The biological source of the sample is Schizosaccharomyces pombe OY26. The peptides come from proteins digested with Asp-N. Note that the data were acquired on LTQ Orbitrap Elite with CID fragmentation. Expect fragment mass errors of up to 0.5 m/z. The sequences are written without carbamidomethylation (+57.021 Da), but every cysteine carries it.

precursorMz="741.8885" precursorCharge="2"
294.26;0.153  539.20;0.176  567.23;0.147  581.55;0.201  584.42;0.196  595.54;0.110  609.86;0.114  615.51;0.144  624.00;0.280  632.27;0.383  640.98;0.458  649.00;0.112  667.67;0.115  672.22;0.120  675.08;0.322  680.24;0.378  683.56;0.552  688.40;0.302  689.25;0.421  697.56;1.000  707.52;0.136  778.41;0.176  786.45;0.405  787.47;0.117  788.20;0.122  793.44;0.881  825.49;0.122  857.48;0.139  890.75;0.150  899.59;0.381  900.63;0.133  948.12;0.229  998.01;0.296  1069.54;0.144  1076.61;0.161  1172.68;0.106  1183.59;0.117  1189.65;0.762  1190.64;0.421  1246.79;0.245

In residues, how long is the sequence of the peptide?
The peptide is 14 residues long.

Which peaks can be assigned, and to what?
294.26 → y3
786.45 → y7
899.59 → y8
1069.54 → y10
1183.59 → y11
649.00 → y12(2+)
584.42 → b6
697.56 → b7
1076.61 → b10
1189.65 → b11
595.54 → b11(2+)
1246.79 → b12
624.00 → b12(2+)
567.23 → b6-NH3
793.44 → b8-H2O
1172.68 → b11-NH3
787.47 → y7+i
900.63 → y8+i
1190.64 → b11+i

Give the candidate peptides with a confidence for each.
DAINGLLNHQIGFA
Conf.: 99%

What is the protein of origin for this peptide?
Protein hob1 (hob1, O74352), residues 58 to 71.

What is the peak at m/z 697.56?
Ion: b7. m/z: 697.56. Corresponds to the first 7 residues (DAINGLL), charge 1+.

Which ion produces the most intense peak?
Peak m/z 697.56 -> b7: the first 7 residues (DAINGLL), charge 1+.